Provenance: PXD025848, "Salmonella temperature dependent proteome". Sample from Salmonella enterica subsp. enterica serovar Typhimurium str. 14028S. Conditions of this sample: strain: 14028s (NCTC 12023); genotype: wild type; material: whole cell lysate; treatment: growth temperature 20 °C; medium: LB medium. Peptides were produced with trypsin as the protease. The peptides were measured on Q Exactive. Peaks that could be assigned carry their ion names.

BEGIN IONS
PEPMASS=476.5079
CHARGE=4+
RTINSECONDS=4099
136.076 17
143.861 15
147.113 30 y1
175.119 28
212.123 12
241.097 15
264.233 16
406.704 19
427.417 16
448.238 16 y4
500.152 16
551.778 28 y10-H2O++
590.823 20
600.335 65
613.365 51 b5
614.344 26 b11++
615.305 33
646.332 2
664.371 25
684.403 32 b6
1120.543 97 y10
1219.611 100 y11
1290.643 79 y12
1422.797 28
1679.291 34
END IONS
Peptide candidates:
  LRITEAVC[Carbamidomethyl]RGAVETAEK, probability 90%
PTMs: carbamidomethylation on C8; Calculated mass: 1901.9993 Da; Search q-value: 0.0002; Neutral mass: 1902.002 Da; Residues the ladder does not order: L1-E5, C8-A11, V12-E13, T14-E16